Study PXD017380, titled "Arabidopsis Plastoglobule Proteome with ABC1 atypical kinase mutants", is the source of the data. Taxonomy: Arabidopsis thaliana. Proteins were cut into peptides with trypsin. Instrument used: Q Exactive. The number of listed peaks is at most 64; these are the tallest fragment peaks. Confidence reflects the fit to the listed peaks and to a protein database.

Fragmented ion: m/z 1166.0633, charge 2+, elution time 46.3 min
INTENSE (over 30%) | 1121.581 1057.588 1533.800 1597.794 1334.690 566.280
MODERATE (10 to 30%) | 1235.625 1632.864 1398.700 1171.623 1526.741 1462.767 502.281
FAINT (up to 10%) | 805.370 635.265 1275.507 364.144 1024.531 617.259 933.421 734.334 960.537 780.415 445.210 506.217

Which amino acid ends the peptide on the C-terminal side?
Arginine, i.e. R.

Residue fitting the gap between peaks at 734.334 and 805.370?
The two peaks differ by 71.036; this matches alanine (A), residue mass 71.037.

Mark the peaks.
- y4, 566.280
- y6, 780.415
- y8, 1024.531
- y9, 1121.581
- y10, 1235.625
- y11, 1398.700
- y12, 1526.741
- y13, 1597.794
- b5, 506.217
- b6, 635.265
- b7, 734.334
- b8, 805.370
- b9, 933.421
- y8-CH4SO, 960.537
- y9-CH4SO, 1057.588
- y10-CH4SO, 1171.623
- y11-CH4SO, 1334.690
- y14-CH4SO, 1632.864
- b6-H2O, 617.259

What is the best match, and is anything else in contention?
DGVSFEVAQYNPPFTLPFM[+15.9949]R
Confidence: 0.99

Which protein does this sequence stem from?
Heme-binding-like protein At3g10130, chloroplastic (At3g10130, Q9SR77), residues 277 to 296; number of other genes with the same peptide: 2.